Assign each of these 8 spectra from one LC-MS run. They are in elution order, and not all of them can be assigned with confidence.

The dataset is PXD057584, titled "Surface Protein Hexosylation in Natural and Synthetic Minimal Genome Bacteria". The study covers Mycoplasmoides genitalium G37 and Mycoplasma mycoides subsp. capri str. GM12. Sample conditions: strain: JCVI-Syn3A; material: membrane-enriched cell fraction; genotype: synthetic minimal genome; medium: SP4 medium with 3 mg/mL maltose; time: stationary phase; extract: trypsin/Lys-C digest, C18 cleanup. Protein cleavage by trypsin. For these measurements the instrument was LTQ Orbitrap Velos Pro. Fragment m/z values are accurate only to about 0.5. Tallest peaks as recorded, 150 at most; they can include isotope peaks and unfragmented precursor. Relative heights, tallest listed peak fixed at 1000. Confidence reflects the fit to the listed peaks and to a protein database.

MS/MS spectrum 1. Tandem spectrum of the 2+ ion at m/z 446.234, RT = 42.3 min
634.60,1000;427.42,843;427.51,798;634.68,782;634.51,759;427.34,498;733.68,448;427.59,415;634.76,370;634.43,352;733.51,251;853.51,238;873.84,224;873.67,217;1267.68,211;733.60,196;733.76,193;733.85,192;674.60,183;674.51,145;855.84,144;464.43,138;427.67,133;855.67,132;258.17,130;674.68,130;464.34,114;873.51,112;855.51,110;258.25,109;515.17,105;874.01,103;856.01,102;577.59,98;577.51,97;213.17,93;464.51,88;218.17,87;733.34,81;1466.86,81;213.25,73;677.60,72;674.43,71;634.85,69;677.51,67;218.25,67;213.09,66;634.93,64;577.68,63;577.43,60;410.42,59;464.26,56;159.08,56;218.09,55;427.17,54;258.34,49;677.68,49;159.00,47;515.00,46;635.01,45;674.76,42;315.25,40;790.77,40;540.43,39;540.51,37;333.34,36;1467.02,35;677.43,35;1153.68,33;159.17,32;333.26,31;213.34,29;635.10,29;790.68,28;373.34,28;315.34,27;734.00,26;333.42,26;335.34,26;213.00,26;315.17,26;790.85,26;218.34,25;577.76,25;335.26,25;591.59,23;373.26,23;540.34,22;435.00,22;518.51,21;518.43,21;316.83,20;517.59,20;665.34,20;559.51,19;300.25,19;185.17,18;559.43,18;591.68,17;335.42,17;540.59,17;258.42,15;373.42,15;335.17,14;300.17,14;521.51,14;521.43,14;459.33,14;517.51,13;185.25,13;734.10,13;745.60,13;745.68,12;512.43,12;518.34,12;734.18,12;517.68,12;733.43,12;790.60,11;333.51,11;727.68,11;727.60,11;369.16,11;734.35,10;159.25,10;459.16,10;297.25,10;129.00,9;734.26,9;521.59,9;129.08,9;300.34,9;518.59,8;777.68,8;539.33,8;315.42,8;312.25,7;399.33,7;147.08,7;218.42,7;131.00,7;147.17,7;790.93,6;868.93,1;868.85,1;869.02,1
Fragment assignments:
- 159.17: b2+
- 218.17: y2+
- 258.17: b3+
- 333.34: y3+
- 410.42: b5-H2O+
- 464.43: y4+
- 577.59: y5+
- 634.60: y6+
- 674.60: b7+
- 733.68: y7+
- 790.77: y8+
Peptide: TGVGLMDAK 90%
Molecular formula: C37H66N10O13S
Theoretical neutral mass: 890.4532 Da
Backbone bonds with an ion: 7 of 8
Precursor neutral mass: 890.453 Da

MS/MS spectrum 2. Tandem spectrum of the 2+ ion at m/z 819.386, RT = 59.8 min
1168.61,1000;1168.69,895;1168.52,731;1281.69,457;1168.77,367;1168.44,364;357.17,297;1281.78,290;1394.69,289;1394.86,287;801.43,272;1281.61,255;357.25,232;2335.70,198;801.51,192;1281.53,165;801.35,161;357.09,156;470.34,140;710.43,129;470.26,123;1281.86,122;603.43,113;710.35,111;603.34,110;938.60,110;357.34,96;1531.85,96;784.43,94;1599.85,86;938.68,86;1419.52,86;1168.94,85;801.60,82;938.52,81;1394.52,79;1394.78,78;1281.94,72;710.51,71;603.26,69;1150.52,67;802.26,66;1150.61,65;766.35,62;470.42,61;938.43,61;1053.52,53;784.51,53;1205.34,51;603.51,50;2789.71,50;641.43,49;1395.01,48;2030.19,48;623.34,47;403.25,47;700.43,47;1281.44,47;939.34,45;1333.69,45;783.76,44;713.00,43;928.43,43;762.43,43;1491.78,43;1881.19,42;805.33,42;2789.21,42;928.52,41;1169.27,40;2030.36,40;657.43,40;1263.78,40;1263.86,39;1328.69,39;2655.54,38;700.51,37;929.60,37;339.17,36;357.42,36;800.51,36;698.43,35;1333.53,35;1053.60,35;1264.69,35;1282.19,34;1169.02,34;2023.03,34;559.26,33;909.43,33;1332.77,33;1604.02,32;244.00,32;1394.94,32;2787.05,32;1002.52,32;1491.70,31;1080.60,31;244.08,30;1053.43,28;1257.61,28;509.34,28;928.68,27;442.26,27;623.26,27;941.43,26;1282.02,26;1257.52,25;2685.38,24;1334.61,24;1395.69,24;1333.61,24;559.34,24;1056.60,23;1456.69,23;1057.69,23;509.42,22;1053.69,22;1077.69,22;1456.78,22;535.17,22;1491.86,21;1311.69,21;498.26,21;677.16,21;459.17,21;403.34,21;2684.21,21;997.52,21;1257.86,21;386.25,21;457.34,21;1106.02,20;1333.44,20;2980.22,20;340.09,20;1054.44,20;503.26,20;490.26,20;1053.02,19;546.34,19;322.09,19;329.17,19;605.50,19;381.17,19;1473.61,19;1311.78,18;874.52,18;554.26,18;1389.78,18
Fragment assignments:
- 244.00: b2+
- 329.17: a3+
- 339.17: b3-H2O+
- 357.17: b3+
- 381.17: y3+
- 442.26: a4+
- 470.34: b4+
- 509.34: y4+
- 605.50: y5-H2O+
- 623.34: y5+
- 641.43: y11++
- 700.43: b6+
- 710.43: y6+
- 762.43: y13++
- 928.43: b8+
- 938.60: y8+
- 997.52: b9-H2O+
- 1053.52: y9+
- 1150.52: y10-H2O+
- 1168.61: y10+
- 1257.61: b11+
- 1263.78: y11-H2O+
- 1281.69: y11+
- 1311.69: b12-NH3+
- 1328.69: b12+
- 1394.69: y12+
- 1473.61: b13-H2O+
- 1491.78: b13+
Peptide: NELIN[+0.9840]DDLSNQAYK 99%
Molecular formula: C69H108N18O28
Theoretical neutral mass: 1636.7580 Da
Backbone bonds with an ion: 12 of 13
Precursor neutral mass: 1636.757 Da

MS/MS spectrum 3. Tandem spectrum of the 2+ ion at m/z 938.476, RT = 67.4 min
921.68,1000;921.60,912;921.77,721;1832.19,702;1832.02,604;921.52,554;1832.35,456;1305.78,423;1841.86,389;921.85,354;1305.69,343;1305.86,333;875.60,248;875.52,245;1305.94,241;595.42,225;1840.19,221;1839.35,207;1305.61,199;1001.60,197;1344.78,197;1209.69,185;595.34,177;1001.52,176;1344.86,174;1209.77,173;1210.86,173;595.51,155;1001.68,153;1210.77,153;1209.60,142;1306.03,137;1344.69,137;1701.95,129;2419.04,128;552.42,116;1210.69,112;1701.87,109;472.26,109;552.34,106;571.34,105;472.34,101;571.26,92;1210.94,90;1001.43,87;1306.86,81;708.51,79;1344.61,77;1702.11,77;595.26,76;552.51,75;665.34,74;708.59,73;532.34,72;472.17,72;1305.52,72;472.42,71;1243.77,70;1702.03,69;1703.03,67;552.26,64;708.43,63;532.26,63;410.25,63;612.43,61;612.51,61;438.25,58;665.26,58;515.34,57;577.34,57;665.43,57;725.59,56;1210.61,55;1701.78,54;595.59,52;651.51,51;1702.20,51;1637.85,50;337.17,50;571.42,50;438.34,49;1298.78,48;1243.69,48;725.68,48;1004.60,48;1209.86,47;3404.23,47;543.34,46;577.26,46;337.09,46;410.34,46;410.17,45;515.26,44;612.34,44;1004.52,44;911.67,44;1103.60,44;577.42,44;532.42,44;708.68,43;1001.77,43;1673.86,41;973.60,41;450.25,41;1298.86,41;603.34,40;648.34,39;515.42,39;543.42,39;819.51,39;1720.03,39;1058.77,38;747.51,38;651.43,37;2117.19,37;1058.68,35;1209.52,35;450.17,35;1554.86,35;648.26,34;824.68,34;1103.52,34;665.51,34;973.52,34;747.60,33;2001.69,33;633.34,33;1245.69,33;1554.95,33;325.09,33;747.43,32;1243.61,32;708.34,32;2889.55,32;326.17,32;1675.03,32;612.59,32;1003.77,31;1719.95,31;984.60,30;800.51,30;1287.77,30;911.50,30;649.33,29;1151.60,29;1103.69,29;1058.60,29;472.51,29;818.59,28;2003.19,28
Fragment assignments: -
Peptide: not identified
Precursor neutral mass: 1874.937 Da

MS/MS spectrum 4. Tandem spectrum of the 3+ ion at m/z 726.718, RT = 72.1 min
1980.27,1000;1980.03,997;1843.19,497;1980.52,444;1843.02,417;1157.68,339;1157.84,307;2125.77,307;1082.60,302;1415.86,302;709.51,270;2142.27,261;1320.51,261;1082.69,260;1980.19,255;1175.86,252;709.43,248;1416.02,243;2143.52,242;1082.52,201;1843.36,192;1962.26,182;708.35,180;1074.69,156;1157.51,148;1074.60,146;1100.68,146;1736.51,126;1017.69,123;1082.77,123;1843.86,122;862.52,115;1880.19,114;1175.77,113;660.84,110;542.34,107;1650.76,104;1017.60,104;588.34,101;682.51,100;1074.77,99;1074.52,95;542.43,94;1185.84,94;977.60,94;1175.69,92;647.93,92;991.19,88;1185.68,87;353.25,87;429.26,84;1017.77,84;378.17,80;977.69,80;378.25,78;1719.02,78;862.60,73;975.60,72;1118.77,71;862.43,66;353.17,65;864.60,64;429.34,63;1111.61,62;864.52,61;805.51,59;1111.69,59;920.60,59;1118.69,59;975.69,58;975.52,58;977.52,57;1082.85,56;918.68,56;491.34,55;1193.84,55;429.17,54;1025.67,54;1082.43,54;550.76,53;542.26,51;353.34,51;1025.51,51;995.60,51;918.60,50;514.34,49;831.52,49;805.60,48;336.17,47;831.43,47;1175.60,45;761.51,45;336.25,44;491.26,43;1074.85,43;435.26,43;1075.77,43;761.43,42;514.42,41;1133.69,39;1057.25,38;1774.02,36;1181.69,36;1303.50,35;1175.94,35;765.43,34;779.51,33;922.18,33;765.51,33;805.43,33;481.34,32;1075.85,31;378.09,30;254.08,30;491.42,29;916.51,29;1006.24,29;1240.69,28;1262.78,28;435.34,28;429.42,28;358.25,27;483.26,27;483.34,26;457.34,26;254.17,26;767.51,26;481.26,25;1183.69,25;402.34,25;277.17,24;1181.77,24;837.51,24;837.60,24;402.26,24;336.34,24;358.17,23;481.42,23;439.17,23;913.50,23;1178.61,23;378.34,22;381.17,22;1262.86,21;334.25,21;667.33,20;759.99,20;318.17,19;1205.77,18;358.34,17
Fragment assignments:
- 336.25: b3+
- 588.34: y10++
- 709.51: b14++
- 779.51: b8+
- 862.52: y7+
- 922.18: y17++
- 975.69: y8+
- 1175.86: y10+
- 1185.84: b12-H2O+
- 1262.78: y11+
- 1719.02: b16+
- 1843.19: y17+
- 1962.26: y18-H2O+
- 1980.27: y18+
Peptide: VVHGGEISHSSIITD[+57.0215]EILSK 15% / VVHGGEISHSSIITDE[+57.0215]ILSK 15%
Positional isomers that this scan does not fully resolve.
Precursor neutral mass: 2177.132 Da

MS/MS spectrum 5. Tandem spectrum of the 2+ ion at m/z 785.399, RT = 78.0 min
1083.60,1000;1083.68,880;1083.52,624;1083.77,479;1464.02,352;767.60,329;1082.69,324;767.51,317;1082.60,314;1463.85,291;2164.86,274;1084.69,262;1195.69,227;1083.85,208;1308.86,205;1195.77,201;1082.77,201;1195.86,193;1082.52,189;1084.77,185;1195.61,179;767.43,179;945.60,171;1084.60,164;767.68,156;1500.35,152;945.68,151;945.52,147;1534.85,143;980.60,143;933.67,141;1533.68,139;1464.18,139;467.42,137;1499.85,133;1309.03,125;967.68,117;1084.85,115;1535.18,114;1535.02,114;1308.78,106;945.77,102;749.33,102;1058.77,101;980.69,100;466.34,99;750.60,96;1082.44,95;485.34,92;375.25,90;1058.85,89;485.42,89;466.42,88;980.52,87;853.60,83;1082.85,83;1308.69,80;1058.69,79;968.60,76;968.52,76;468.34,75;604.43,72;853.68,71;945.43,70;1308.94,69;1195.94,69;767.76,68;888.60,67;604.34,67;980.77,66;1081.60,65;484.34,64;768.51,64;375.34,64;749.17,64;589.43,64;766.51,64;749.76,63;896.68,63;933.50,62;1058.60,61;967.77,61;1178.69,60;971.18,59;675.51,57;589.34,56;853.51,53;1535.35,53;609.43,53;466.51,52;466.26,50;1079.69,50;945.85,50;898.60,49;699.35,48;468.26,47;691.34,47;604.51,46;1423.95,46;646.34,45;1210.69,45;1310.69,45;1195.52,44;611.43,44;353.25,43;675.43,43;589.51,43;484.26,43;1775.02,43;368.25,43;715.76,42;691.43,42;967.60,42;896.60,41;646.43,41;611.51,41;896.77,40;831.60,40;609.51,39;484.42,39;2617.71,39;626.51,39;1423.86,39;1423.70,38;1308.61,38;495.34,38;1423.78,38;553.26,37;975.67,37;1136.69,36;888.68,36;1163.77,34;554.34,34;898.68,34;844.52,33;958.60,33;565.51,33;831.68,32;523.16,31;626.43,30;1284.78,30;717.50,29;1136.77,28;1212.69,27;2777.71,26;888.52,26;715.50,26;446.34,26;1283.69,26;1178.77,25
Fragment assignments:
- 375.25: b3+
- 565.51: y5+
- 717.50: b6+
- 766.51: y7+
- 853.60: y8+
- 1082.69: y10+
- 1163.77: b11+
- 1178.69: y11-NH3+
- 1195.69: y11+
- 1308.86: y12+
- 1310.69: b12+
- 1423.95: b13+
Peptide: NFILNDSSNSAFIK 90%
Molecular formula: C70H108N18O23
Theoretical neutral mass: 1568.7835 Da
Backbone bonds with an ion: 9 of 13
Precursor neutral mass: 1568.783 Da

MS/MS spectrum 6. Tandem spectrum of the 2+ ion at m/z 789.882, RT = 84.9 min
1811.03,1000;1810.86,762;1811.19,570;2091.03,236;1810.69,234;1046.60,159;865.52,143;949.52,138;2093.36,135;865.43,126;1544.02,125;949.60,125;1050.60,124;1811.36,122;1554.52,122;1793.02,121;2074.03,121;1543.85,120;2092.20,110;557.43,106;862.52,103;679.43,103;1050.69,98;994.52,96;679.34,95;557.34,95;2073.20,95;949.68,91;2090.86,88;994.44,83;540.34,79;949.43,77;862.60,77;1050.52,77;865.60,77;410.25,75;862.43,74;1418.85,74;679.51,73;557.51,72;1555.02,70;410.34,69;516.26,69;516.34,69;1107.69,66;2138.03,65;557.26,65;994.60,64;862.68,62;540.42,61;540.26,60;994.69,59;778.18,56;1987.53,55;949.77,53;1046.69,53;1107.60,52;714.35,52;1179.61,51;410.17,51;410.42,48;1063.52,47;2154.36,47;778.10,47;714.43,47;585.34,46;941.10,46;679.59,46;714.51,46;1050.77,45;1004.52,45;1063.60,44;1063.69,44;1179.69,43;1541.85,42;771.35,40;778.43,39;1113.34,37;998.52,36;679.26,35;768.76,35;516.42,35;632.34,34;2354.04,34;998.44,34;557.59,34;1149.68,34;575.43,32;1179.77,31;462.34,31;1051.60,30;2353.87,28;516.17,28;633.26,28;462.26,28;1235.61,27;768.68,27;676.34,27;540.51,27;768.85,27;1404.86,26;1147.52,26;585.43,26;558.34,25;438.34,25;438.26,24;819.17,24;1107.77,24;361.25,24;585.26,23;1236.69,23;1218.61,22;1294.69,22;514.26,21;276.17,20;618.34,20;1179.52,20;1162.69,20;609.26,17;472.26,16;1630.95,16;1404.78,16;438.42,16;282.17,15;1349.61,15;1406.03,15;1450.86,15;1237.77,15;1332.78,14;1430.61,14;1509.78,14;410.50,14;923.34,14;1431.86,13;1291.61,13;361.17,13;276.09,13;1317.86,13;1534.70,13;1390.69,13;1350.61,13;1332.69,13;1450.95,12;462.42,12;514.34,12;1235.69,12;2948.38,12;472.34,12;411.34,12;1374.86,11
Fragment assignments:
- 472.26: b4+
- 516.26: y4+
- 557.43: a5+
- 585.34: b5+
- 618.34: y9++
- 679.43: y5+
- 714.35: b6+
- 865.52: y6+
- 994.52: y7+
- 1046.60: b8-NH3+
- 1063.52: b8+
- 1107.69: y8+
- 1218.61: y9-NH3+
- 1235.61: y9+
- 1291.61: b10+
- 1332.69: y10-H2O+
- 1404.78: b11+
Peptide: DIDQLEWYNNLR 70%
Precursor neutral mass: 1577.749 Da

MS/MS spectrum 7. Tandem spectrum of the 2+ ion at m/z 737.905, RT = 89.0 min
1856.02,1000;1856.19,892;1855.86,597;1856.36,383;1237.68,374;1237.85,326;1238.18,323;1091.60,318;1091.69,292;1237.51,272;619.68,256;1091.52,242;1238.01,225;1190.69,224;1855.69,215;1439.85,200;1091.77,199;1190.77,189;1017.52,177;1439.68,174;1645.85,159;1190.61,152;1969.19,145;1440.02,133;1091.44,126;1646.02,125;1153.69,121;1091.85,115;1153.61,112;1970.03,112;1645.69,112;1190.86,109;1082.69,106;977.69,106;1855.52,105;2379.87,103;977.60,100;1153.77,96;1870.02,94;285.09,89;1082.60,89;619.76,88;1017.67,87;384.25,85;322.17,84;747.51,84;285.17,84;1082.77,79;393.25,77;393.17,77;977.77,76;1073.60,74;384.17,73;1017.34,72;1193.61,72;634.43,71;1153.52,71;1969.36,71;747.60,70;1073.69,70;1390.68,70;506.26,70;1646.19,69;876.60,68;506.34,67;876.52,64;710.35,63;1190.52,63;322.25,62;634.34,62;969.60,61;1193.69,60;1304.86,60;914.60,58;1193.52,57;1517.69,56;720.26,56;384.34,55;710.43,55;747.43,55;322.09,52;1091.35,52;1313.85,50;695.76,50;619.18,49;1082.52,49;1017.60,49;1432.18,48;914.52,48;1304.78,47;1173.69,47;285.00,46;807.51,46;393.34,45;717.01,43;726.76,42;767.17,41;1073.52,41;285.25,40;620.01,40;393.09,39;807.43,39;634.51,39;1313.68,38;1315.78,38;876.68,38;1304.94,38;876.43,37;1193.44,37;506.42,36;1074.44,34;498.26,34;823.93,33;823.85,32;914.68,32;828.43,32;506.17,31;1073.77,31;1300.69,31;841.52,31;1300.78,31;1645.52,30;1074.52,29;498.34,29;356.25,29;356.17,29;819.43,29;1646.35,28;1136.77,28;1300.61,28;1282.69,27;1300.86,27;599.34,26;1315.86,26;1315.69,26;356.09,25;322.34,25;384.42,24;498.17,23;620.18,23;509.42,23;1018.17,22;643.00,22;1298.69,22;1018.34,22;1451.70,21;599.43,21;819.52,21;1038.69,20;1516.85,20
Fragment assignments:
- 285.09: b2+
- 322.17: y2+
- 356.25: a3+
- 384.25: b3+
- 393.25: y3+
- 498.26: b4+
- 506.26: y4+
- 599.34: b5+
- 634.43: y5+
- 710.35: b6-H2O+
- 747.51: y6+
- 841.52: b7+
- 876.60: y7+
- 969.60: b8+
- 977.69: y8+
- 1073.60: y9-H2O+
- 1082.69: b9+
- 1091.60: y9+
- 1153.69: b10+
- 1173.69: y10-NH3+
- 1190.69: y10+
- 1282.69: b11-H2O+
- 1300.69: b11+
- 1304.86: y11+
Peptide: [+57.0215]-INVNTELQLAFR 35%
Precursor neutral mass: 1473.795 Da

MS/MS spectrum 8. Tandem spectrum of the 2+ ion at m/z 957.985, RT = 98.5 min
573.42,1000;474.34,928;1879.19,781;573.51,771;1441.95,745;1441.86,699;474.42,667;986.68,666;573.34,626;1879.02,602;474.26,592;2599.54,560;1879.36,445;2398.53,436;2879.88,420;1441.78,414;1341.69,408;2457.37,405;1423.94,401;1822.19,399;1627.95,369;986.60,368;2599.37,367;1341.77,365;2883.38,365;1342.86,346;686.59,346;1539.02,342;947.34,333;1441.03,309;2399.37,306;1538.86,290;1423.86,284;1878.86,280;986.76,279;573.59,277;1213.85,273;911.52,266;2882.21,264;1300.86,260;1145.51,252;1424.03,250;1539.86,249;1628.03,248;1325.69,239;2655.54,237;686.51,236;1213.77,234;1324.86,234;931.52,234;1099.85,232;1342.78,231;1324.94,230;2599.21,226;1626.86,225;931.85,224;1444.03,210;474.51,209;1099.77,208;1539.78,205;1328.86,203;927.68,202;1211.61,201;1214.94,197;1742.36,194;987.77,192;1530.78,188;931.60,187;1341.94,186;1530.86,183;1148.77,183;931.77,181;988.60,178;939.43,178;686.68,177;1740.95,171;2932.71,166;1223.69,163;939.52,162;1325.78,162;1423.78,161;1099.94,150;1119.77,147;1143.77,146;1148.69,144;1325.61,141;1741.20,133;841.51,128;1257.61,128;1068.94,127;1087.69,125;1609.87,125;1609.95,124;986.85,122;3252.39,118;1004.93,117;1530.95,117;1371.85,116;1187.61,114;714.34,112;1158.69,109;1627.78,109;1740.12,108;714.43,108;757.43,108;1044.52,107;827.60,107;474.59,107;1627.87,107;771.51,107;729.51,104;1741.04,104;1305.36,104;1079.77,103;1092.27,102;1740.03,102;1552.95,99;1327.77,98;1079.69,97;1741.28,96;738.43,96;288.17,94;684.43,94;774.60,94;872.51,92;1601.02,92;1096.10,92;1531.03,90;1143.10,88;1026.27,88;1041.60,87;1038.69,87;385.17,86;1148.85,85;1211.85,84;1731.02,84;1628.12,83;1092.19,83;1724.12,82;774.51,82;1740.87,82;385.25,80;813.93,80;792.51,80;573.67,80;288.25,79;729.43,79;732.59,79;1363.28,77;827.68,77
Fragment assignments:
- 288.17: y2+
- 385.17: b4+
- 474.34: y3+
- 573.42: y4+
- 684.43: b7-H2O+
- 686.59: y5+
- 757.43: y6+
- 911.52: b9-H2O+
- 986.68: y8+
- 1044.52: b10+
- 1099.85: y9+
- 1158.69: b11+
- 1211.61: b12-H2O+
- 1213.85: y10+
- 1214.94: y10+ isotope
- 1324.86: b13-H2O+
- 1325.69: b13-NH3+
- 1328.86: y11+
- 1423.86: b14-H2O+
- 1441.95: b14+
- 1444.03: y12+
- 1530.78: y13+
- 1609.87: b15-H2O+
- 1627.95: b15+
- 1731.02: y15+
- 1740.95: b16+
Peptide: ALEASDN[+0.9840]NIDNAIVWLR 45% / ALEASDNN[+0.9840]IDNAIVWLR 40%
Positional isomers that this scan does not fully resolve.
Precursor neutral mass: 1913.955 Da